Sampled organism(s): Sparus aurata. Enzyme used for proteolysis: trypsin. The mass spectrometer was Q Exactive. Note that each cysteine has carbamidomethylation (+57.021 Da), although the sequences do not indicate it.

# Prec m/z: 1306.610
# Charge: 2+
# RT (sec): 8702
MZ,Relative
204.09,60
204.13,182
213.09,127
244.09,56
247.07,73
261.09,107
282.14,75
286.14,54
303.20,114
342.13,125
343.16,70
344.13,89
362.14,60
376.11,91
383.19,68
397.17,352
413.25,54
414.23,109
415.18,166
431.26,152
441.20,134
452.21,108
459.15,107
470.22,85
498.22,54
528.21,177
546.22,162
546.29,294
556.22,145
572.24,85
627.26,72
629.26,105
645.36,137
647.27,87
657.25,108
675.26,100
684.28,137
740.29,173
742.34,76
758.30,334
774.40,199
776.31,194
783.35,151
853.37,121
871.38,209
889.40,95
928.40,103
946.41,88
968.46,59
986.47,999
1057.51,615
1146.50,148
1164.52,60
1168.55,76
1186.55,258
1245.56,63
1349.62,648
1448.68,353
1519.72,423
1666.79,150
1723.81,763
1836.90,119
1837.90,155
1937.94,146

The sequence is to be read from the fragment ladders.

The precursor at m/z 1306.610, charge 2+, has a neutral mass of 2611.205 Da.

y series | from C-terminus | start H2O + H+ (19.018):
y2 204.13: +185.11 = tentatively G + K, order unknown
y3 303.20: +99.07 = V
y4 431.26: +128.06 = Q
y5 546.29: +115.03 = D
y6 645.36: +99.07 = V
y7 774.40: +129.04 = E
y9 986.47: +212.07 = tentatively D + P, order unknown
y10 1057.51: +71.04 = A
y11 1186.55: +129.04 = E
y12 1349.62: +163.07 = Y
y13 1448.68: +99.06 = V
y14 1519.72: +71.04 = A
y15 1666.79: +147.07 = F
y17 1836.90: +170.11 = tentatively A + V, or G + L/I, order unknown
y18 1937.94: +101.04 = T
Between the last y ion and the whole peptide (MH+): 674.27 = a stretch of undetermined residues

b ladder (N-terminus first), start = proton (1.007):
b? 415.18: +414.17 = a stretch of undetermined residues
b? 546.22: +131.04 = M
b? 675.26: +129.04 = E
b? 776.31: +101.05 = T
b? 889.40: +113.09 = L/I
b? 946.41: +57.01 = G
b? 1164.52: +218.11 = tentatively A + F, order unknown

Together the steps give <414.17>METLGFAVYEA<212.07>EVDQV<185.11>, with each open stretch written as its mass. L stands for leucine or isoleucine, which have the same mass.

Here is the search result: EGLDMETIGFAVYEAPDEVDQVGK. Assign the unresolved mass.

414.17 = EGLD (calculated 414.175)
212.07 = PD (calculated 212.080)
185.11 = GK (calculated 185.116)
Total: 2611.200 Da calculated, 2611.205 Da from the precursor.

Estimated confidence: high, 99%
Interpreted peaks: y2 = 204.13, y3 = 303.20, y4 = 431.26, y5 = 546.29, y6 = 645.36, y7 = 774.40, y9 = 986.47, y10 = 1057.51, y11 = 1186.55, y12 = 1349.62, y13 = 1448.68, y14 = 1519.72, y15 = 1666.79, y17 = 1836.90, y18 = 1937.94, b4 = 415.18, b5 = 546.22, b6 = 675.26, b7 = 776.31, b8 = 889.40, b9 = 946.41, b11 = 1164.52, y4-H2O = 413.25, y4-NH3 = 414.23, y9-H2O = 968.46, y11-H2O = 1168.55, b3-H2O = 282.14, b4-H2O = 397.17, b5-H2O = 528.21, b6-H2O = 657.25, b7-H2O = 758.30, b8-H2O = 871.38, b9-H2O = 928.40, b11-H2O = 1146.50, a6 = 647.27, internal-PD = 213.09, internal-DQ = 244.09, internal-DM = 247.07, internal-ME = 261.09, internal-GLD = 286.14, internal-PDE = 342.13, internal-VDQ = 343.16, internal-MET-H2O = 344.13, internal-MET = 362.14, internal-DME = 376.11, internal-PDEV = 441.20, internal-PDEVD = 556.22, internal-PDEVDQ = 684.28, y17 13C = 1837.90